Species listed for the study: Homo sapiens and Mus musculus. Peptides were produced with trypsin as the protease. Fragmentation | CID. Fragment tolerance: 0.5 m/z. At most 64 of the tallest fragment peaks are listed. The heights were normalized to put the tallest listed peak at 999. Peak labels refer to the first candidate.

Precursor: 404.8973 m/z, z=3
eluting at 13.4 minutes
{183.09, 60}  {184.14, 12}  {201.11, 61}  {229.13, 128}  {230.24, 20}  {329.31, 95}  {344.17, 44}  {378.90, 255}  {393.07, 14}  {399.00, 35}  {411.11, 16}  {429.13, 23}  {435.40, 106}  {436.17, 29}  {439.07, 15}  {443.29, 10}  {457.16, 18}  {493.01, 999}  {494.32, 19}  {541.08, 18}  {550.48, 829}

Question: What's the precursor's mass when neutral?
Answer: Evaluating 3 × (m/z − 1.00728) gives 1211.670 Da.

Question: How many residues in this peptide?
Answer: 9 amino acid residues.

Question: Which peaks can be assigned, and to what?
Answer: 329.31 [y4^2] | 378.90 [y5^2] | 435.40 [y6^2] | 493.01 [y7^2] | 550.48 [y8^2] | 344.17 [b3] | 201.11 [a2] | 229.13 [b2 or b4^2] | 399.00 [p-H2O^3]

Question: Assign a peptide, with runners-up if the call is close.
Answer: IDDIVSGHK[TMT6plex]
Confidence: secure